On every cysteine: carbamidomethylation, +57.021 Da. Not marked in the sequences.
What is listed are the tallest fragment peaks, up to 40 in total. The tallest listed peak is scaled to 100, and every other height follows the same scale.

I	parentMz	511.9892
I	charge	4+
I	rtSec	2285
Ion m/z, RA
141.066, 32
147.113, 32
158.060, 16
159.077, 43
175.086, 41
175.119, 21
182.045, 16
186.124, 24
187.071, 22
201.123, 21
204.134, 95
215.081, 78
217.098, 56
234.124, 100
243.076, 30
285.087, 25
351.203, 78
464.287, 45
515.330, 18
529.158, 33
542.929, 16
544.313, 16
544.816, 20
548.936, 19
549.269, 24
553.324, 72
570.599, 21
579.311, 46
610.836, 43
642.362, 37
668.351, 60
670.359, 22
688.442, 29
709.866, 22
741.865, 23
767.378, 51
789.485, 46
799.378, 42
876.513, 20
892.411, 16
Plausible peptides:
- NFGEDM(+15.99)DDERLKDLFGK (99%)
Monoisotopic mass: 2043.9208 Da | Mass error: +3.4 ppm | Observed mass: 2043.928 Da
Annotated peaks: 147.11 [y1], 159.08 [internal GE-28], 186.12 [y2-18], 187.07 [internal GE], 204.13 [y2], 234.12 [a2], 351.20 [y3], 464.29 [y4], 544.31 [y9-18(2+)], 544.82 [y9-17(2+)], 553.32 [y9(2+)], 579.31 [y5], 610.84 [y10(2+)], 668.35 [y11(2+)], 709.87 [y12-64(2+)], 741.87 [y12(2+)], 767.38 [y13-64(2+)], 799.38 [y13(2+)], 892.41 [y15(2+)]

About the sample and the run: The sample was obtained from Homo sapiens. The sample: strain: HEK293T; material: cells; treatment: paclitaxel (mitotic arrest); time: mitosis; medium: DMEM with 10% fetal bovine serum; extract: anti-FLAG immunoprecipitation, in-gel digest. The enzyme used for digestion was trypsin. The mass spectrometer used was Q Exactive HF, with HCD as the fragmentation method.